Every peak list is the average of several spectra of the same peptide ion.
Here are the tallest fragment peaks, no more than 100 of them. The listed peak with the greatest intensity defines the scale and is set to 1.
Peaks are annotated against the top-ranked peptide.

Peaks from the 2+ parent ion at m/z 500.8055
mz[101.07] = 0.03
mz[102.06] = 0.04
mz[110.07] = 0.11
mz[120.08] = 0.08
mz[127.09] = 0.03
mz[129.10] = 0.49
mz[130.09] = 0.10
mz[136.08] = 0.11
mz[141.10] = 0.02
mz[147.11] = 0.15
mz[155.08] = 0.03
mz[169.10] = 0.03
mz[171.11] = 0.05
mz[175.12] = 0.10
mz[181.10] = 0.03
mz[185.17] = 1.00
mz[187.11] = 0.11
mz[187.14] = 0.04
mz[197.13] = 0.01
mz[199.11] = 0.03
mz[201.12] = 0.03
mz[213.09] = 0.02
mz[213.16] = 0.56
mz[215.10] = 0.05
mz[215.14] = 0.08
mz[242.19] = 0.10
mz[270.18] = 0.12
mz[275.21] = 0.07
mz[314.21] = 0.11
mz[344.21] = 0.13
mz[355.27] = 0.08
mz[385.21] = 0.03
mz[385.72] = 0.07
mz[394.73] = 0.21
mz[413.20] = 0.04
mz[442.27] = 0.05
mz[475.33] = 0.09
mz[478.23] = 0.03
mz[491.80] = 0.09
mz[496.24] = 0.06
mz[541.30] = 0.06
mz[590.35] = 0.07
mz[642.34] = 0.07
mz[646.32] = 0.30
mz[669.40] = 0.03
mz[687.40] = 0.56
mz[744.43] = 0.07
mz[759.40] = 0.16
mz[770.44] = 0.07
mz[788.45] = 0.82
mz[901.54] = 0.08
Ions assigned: y1 (147.11), y2 (275.21), y4 (475.33), y5 (590.35), y6 (687.40), y6^2 (344.21), y7 (788.45), y7^2 (394.73), y8 (901.54), b2 (213.16), b3 (314.21), y1-H2O (129.10), y1-NH3 (130.09), y6-H2O (669.40), y7-H2O (770.44), y7-H2O^2 (385.72), y8-H2O^2 (442.27), a2 (185.17), parent-H2O^2 (491.80), int. TP-CO (171.11), int. TP-H2O (181.10), int. IT-CO (187.14), int. IT-H2O (197.13), int. TP (199.11), int. SL (201.12), int. PD (213.09), int. IT (215.14), int. LK (242.19), int. PDSL (413.20), int. PDSLK (541.30)
ID: VITPDSLKK (0.99)
PTMs: none; Chemical formula: C45H81N11O14; Calculated monoisotopic mass: 999.5964 Da; Backbone bonds with an ion: 7 of 8

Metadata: Organism of origin: Escherichia coli. Spectra were acquired by HCD fragmentation.